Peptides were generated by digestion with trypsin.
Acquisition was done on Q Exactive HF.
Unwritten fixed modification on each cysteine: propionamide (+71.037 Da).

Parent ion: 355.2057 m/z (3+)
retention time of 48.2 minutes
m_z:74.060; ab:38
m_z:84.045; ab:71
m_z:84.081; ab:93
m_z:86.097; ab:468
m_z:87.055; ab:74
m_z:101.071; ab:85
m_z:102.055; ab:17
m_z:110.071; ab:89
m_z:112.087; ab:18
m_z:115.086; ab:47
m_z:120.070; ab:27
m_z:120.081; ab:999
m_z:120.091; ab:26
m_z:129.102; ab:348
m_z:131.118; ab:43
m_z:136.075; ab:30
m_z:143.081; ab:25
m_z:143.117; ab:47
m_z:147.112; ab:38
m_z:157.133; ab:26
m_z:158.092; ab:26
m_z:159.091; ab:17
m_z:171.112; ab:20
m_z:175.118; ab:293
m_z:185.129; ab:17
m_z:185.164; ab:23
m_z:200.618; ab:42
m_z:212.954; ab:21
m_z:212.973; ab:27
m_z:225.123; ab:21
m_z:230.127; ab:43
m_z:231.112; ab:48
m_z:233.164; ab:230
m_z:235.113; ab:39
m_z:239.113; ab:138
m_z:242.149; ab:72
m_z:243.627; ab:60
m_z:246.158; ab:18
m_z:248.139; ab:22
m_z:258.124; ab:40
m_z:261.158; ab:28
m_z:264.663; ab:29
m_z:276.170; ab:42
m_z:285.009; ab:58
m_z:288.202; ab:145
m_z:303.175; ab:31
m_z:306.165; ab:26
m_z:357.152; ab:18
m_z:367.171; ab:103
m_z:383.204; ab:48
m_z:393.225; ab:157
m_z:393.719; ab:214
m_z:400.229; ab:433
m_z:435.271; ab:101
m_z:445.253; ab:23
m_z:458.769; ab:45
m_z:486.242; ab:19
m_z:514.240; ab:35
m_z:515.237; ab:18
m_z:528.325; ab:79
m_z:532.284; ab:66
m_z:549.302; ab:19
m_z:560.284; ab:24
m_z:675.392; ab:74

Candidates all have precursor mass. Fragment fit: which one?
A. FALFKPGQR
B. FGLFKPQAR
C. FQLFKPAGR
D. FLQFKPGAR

D (FLQFKPGAR).

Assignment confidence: 99%
Ions assigned:
m/z 120.081: imm F
m/z 86.097: imm L/I
m/z 400.229: y4
m/z 175.118: y1
m/z 233.164: a2
m/z 393.719: y7-NH3++
m/z 84.081: imm K-NH3
m/z 101.071: imm Q
m/z 528.325: y5
m/z 675.392: y6
m/z 242.149: internal LQ
m/z 84.045: imm Q-NH3
m/z 383.204: y4-NH3
m/z 458.769: y8++
m/z 276.170: internal FK
m/z 200.618: y4++
m/z 303.175: y3
m/z 264.663: y5++
m/z 261.158: b2
m/z 158.092: y1-NH3
m/z 445.253: b8++
m/z 246.158: y2
m/z 112.087: imm R-NH3